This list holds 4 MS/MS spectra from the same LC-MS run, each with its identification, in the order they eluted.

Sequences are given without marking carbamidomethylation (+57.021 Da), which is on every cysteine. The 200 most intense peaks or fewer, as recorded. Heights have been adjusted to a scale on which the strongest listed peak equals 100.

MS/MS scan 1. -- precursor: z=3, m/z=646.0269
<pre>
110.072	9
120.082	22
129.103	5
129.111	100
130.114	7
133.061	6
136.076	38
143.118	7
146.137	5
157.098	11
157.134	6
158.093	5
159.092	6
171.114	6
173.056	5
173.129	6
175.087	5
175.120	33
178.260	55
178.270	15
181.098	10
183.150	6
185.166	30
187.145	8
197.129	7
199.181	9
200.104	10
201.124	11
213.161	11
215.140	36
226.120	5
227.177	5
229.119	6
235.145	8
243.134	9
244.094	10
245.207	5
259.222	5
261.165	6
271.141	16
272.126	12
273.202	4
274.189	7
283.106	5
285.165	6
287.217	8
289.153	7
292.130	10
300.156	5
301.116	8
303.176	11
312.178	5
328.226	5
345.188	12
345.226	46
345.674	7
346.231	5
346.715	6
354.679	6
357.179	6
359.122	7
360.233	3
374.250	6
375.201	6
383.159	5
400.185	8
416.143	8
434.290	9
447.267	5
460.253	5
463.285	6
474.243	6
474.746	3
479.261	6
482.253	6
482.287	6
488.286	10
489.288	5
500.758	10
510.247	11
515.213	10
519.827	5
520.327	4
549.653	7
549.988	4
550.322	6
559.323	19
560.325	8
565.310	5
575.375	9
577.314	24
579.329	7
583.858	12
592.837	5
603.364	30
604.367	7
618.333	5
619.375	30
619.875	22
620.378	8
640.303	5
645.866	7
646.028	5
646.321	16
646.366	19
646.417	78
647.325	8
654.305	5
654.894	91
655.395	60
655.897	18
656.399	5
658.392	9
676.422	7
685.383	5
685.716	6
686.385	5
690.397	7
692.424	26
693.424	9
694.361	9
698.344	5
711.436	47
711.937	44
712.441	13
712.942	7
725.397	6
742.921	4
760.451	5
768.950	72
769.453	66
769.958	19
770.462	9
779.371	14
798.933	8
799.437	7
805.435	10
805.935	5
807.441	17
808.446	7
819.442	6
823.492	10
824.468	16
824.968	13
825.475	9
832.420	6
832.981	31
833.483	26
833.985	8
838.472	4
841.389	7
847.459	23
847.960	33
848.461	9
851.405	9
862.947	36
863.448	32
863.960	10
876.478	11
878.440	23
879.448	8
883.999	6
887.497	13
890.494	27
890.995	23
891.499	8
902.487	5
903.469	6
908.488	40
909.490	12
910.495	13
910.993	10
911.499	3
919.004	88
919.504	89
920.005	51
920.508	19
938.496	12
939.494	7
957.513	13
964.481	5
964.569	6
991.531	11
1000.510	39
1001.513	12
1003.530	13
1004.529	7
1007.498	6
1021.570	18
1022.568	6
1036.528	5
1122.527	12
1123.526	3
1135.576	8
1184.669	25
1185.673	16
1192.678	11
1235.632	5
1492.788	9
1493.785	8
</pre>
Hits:
1. VGDQDIAAQIRPVLN[Deamidated]GLR, 95%
Peak annotations: 129.103 [a2], 157.098 [b2], 158.093 [y1-NH3], 175.120 [y1], 271.141 [internal AAQ], 272.126 [b3], 300.156 [internal DIA], 301.116 [internal GDQ], 345.226 [y3], 346.231 [y3 isotope], 357.179 [internal QDI], 359.122 [internal DQD], 383.159 [b4-NH3], 400.185 [b4], 416.143 [internal GDQD], 460.253 [y4], 463.285 [y8++], 515.213 [b5], 519.827 [y9++], 520.327 [y9++ isotope], 583.858 [y10++], 619.375 [y11++], 619.875 [y11++ isotope], 620.378 [y11++ 2nd isotope], 646.028 [precursor+++], 654.894 [y12++], 655.395 [y12++ isotope], 655.897 [y12++ 2nd isotope], 656.399 [y12++ 3rd isotope], 711.436 [y13++], 711.937 [y13++ isotope], 712.441 [y13++ 2nd isotope], 712.942 [y13++ 3rd isotope], 768.950 [y14++], 769.453 [y14++ isotope], 769.958 [y14++ 2nd isotope], 770.462 [y14++ 3rd isotope], 824.468 [y15-NH3++], 824.968 [y15-NH3++ isotope], 825.475 [y15-NH3++ 2nd isotope], 832.981 [y15++], 833.483 [y15++ isotope], 833.985 [y15++ 2nd isotope], 890.494 [y16++], 890.995 [y16++ isotope], 891.499 [y16++ 2nd isotope], 910.495 [y17-NH3++], 910.993 [y17-NH3++ isotope], 911.499 [y17-NH3++ 2nd isotope], 919.004 [y17++], 919.504 [y17++ isotope], 920.005 [y17++ 2nd isotope], 920.508 [y17++ 3rd isotope]

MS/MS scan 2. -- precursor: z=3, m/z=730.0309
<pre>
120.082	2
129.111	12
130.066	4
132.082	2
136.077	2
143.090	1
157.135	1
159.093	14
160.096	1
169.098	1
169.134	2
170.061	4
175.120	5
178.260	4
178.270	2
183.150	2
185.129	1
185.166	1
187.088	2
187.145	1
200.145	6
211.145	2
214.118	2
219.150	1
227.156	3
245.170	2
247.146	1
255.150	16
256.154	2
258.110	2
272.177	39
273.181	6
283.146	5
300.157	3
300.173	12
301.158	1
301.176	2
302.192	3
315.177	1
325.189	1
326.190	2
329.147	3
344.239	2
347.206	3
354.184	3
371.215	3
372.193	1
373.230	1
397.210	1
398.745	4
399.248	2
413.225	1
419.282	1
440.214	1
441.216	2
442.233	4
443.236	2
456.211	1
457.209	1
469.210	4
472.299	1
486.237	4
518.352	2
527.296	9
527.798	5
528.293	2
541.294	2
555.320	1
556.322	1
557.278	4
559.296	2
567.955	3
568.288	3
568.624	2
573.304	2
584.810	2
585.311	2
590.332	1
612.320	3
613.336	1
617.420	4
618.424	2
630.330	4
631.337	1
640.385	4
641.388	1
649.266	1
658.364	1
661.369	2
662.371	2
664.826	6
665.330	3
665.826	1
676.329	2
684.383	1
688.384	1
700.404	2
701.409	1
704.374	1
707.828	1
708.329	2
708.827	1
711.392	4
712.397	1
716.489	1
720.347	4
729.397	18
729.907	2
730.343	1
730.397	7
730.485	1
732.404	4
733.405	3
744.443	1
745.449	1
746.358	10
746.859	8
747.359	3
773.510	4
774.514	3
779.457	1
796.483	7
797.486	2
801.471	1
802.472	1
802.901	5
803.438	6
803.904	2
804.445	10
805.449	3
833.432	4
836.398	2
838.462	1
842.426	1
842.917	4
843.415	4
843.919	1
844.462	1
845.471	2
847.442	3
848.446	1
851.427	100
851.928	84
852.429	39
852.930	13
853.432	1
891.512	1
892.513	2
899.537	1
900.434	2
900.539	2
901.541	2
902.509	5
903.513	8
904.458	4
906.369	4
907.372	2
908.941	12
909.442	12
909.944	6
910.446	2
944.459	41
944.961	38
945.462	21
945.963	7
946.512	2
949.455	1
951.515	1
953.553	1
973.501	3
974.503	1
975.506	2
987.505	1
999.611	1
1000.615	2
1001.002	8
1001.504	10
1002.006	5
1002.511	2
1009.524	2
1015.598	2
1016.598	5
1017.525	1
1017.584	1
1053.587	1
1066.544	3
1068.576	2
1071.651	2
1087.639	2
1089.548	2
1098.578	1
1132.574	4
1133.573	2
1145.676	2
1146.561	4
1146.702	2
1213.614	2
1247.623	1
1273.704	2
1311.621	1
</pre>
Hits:
1. WLADPLYCDAADRPSALPR isolated at M+1, 99%
Peak annotations: 136.077 [imm Y], 157.135 [internal LA-CO], 159.093 [imm W], 160.096 [imm W isotope], 175.120 [y1], 183.150 [internal PL-CO], 185.129 [internal LA], 211.145 [internal PL], 258.110 [internal DAA], 300.157 [internal LAD], 300.173 [b2], 301.176 [b2 isotope], 397.210 [internal LADP], 398.745 [y7++], 399.248 [y7++ isotope], 486.237 [b4], 527.296 [y10++], 527.798 [y10++ isotope], 584.810 [y11++], 585.311 [y11++ isotope], 640.385 [y6], 641.388 [y6 isotope], 649.266 [internal PLYCD], 664.826 [y12++], 665.330 [y12++ isotope], 665.826 [y12++ 2nd isotope], 746.358 [y13++], 746.859 [y13++ isotope], 747.359 [y13++ 2nd isotope], 779.457 [y7-NH3], 796.483 [y7], 797.486 [y7 isotope], 802.901 [y14++], 842.426 [y15-H2O++], 842.917 [y15-NH3++], 843.415 [y15-NH3++ isotope], 843.919 [y15-NH3++ 2nd isotope], 851.427 [y15++], 851.928 [y15++ isotope], 852.429 [y15++ 2nd isotope], 852.930 [y15++ 3rd isotope], 900.434 [y16-NH3++], 908.941 [y16++], 909.442 [y16++ isotope], 909.944 [y16++ 2nd isotope], 910.446 [y16++ 3rd isotope], 944.459 [y17++], 944.961 [y17++ isotope], 945.462 [y17++ 2nd isotope], 945.963 [y17++ 3rd isotope], 949.455 [b17-H2O++], 1001.002 [y18++], 1001.504 [y18++ isotope], 1002.006 [y18++ 2nd isotope], 1002.511 [y18++ 3rd isotope], 1053.587 [y10], 1311.621 [y12-NH3]

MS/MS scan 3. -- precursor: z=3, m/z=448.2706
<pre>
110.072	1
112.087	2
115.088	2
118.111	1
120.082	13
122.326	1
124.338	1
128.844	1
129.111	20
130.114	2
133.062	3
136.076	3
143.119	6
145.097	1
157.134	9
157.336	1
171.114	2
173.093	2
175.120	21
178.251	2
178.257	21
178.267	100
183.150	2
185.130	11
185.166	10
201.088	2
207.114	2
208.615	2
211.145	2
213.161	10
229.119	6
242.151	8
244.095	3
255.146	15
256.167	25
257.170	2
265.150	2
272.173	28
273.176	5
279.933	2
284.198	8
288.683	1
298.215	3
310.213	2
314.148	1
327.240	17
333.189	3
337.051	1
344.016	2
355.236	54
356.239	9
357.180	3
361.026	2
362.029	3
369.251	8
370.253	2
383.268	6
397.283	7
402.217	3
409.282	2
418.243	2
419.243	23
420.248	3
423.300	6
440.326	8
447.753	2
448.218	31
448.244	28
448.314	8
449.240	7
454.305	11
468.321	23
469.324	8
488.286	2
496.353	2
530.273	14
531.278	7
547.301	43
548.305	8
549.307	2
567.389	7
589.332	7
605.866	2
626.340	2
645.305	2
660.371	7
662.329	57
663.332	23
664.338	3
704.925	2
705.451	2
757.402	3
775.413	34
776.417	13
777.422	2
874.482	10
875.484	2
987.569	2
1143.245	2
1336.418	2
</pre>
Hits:
1. LAAVIVLDQFPR isolated at M+1, 99%
Peak annotations: 112.087 [imm R-NH3], 120.082 [imm F], 143.119 [internal AV-CO], 157.134 [a2], 171.114 [internal AV], 175.120 [y1], 185.130 [b2], 185.166 [internal VI-CO], 213.161 [internal VI], 229.119 [internal LD], 242.151 [internal AAV], 244.095 [internal DQ], 255.146 [y2-NH3], 256.167 [b3], 257.170 [b3 isotope], 272.173 [y2], 273.176 [y2 isotope], 284.198 [internal AVI], 327.240 [a4], 355.236 [b4], 356.239 [b4 isotope], 357.180 [internal LDQ], 383.268 [internal AVIV], 402.217 [y3-NH3], 419.243 [y3], 420.248 [y3 isotope], 440.326 [a5], 468.321 [b5], 469.324 [b5 isotope], 530.273 [y4-NH3], 531.278 [y4-NH3 isotope], 547.301 [y4], 548.305 [y4 isotope], 549.307 [y4 2nd isotope], 567.389 [b6], 645.305 [y5-NH3], 662.329 [y5], 663.332 [y5 isotope], 664.338 [y5 2nd isotope], 757.402 [y6-H2O], 775.413 [y6], 776.417 [y6 isotope], 777.422 [y6 2nd isotope], 874.482 [y7], 875.484 [y7 isotope], 987.569 [y8]

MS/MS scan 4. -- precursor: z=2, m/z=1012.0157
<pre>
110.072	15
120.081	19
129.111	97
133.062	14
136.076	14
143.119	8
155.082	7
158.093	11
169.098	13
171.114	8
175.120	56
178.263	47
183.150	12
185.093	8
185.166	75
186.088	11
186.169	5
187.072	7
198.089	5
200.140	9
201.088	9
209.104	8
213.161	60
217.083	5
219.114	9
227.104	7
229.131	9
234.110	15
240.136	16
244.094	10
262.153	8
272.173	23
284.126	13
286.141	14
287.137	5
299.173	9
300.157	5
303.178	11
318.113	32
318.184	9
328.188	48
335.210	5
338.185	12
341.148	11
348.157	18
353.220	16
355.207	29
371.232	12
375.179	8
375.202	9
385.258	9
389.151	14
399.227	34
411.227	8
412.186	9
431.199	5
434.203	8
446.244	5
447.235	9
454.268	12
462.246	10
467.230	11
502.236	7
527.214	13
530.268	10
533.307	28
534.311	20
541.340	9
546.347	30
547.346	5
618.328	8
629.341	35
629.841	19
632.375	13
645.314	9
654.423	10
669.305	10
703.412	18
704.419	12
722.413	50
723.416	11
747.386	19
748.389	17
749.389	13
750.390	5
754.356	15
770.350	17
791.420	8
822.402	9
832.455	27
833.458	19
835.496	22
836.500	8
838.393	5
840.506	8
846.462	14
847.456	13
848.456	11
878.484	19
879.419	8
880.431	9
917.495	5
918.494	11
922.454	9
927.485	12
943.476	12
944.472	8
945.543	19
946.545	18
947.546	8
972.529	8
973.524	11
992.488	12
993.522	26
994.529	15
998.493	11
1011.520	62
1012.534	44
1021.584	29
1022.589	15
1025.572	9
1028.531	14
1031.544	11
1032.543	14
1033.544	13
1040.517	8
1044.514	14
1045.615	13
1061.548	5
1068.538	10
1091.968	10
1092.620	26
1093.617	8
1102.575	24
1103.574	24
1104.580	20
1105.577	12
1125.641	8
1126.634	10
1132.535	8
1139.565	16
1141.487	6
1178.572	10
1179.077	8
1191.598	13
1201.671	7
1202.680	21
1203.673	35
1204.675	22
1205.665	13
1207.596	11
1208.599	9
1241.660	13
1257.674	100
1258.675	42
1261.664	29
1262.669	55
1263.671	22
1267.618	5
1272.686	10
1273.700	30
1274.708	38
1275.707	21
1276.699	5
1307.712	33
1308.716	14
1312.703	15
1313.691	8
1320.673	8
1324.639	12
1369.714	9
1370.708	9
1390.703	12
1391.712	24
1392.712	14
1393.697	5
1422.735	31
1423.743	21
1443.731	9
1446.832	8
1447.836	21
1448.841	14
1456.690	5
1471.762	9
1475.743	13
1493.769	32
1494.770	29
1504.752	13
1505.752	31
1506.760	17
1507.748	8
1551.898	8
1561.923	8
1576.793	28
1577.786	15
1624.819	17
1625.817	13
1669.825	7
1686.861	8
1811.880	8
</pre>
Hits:
1. FGLQANEGCVIEAVGTISR isolated at M+2, 90%
Peak annotations: 120.081 [imm F], 158.093 [y1-NH3], 175.120 [y1], 262.153 [y2], 318.184 [b3], 446.244 [b4], 533.307 [y5], 534.311 [y5 isotope], 632.375 [y6], 703.412 [y7], 704.419 [y7 isotope], 832.455 [y8], 833.458 [y8 isotope], 945.543 [y9], 946.545 [y9 isotope], 947.546 [y9 2nd isotope], 1261.664 [y12], 1262.669 [y12 isotope], 1263.671 [y12 2nd isotope], 1390.703 [y13], 1391.712 [y13 isotope], 1392.712 [y13 2nd isotope], 1504.752 [y14], 1505.752 [y14 isotope], 1506.760 [y14 2nd isotope]

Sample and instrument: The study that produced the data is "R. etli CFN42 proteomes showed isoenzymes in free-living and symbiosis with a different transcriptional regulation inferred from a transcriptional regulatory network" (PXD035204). The analysed material came from Rhizobium etli CFN 42. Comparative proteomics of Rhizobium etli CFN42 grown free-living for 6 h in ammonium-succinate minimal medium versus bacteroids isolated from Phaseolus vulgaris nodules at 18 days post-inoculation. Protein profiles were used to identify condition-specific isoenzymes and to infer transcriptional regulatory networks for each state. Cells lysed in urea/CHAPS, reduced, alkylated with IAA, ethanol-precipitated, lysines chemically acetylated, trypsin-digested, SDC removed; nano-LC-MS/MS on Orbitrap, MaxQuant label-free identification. Conditions of this sample: strain: CFN42; material: bacteroids from root nodules; setting: symbiosis with Phaseolus vulgaris; time: 18 days post-inoculation. Digestion: trypsin. Acquisition details: instrument LTQ, fragmentation HCD.